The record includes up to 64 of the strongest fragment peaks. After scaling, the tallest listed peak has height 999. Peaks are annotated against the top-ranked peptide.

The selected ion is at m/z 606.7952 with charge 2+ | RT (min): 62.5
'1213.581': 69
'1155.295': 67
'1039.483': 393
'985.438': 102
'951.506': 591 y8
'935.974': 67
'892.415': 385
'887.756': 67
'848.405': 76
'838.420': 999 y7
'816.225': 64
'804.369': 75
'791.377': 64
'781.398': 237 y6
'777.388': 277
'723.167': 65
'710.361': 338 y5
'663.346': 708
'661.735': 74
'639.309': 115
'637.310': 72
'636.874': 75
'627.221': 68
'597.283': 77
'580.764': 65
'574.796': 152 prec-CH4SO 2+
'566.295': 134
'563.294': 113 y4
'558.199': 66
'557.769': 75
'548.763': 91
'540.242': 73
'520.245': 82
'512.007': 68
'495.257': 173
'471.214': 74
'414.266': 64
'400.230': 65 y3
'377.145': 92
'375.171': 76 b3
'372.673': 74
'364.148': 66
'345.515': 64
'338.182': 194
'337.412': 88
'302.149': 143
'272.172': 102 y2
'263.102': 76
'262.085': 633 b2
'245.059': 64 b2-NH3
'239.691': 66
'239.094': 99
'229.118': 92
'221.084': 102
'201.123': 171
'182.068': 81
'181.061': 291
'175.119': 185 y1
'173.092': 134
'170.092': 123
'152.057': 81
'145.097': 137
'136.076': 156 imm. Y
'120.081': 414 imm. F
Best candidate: NM(+15.99)IGAFYQPR [secure, 99%]
Modified residues: oxidation on M2 | Calculated mass: 1211.5757 Da | Mass error: +0.1 ppm | Cleavages seen: 8 of 9 | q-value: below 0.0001 | Protein match: 3-dehydroquinate synthase, chloroplastic (CHLRE_08g368950v5, A8J463) | Residues: 256-265 | Organism: Chlamydomonas reinhardtii | Measured neutral mass: 1211.576 Da | Residues the ladder does not order: N1-M2

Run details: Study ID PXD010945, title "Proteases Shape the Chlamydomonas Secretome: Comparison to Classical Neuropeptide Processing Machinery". Sampled organism(s): Chlamydomonas reinhardtii. Recorded for this sample: material: soluble secretome of mating gametes; extract: SDS-PAGE gel slice, tryptic digest. Proteins were digested with trypsin. The measurements were made on Orbitrap Fusion.